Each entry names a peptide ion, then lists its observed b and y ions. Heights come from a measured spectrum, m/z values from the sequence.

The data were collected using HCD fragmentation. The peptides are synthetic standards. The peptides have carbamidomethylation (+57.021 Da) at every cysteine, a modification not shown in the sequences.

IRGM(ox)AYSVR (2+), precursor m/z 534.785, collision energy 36
<pre>
> '175.119': 999 <y1>
> '270.192': 210 <b2>
> '274.187': 96 <y2>
> '361.219': 85 <y3>
> '524.283': 146 <y4>
> '545.286': 65 <b5>
> '595.320': 451 <y5>
> '708.350': 119 <b6>
> '795.382': 134 <b7>
> '799.377': 200 <y7>
> '894.450': 72 <b8>
</pre>

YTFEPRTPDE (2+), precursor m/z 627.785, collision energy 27
<pre>
> '148.060': 77 <y1>
> '265.118': 240 <b2>
> '357.674': 48 <y6²⁺>
> '360.140': 40 <y3>
> '412.187': 30 <b3>
> '495.730': 64 <y8²⁺>
> '541.229': 92 <b4>
> '546.254': 20 <y9²⁺>
> '617.289': 66 <y5>
> '714.342': 999 <y6>
> '843.384': 271 <y7>
> '895.431': 33 <b7>
> '990.453': 709 <y8>
> '1091.500': 140 <y9>
</pre>

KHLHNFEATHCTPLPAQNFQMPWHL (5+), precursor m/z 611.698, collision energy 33
<pre>
> '127.087': 29 <b3³⁺>
> '132.102': 465 <y1>
> '266.161': 43 <b2>
> '269.161': 999 <y2>
> '276.650': 175 <y4²⁺>
> '342.170': 29 <y5²⁺>
> '379.245': 41 <b3>
> '389.211': 57 <b6²⁺>
> '405.872': 41 <b10³⁺>
> '406.200': 36 <y6²⁺>
> '453.733': 93 <b7²⁺>
> '455.240': 136 <y3>
> '479.734': 42 <y7²⁺>
> '489.251': 77 <b8²⁺>
> '492.898': 349 <b12³⁺>
> '525.249': 139 <b13³⁺>
> '552.293': 702 <y4>
> '562.944': 138 <b14³⁺>
> '595.295': 183 <b15³⁺>
> '608.305': 192 <b10²⁺>
> '683.333': 388 <y5>
> '684.830': 79 <y11²⁺>
> '688.320': 119 <b11²⁺>
> '693.329': 139 <y17³⁺>
> '738.844': 439 <b12²⁺>
> '811.392': 108 <y6>
> '843.912': 887 <b14²⁺>
> '927.957': 135 <b16²⁺>
> '958.460': 72 <y7>
> '991.986': 56 <b17²⁺>
> '1078.543': 58 <b9>
</pre>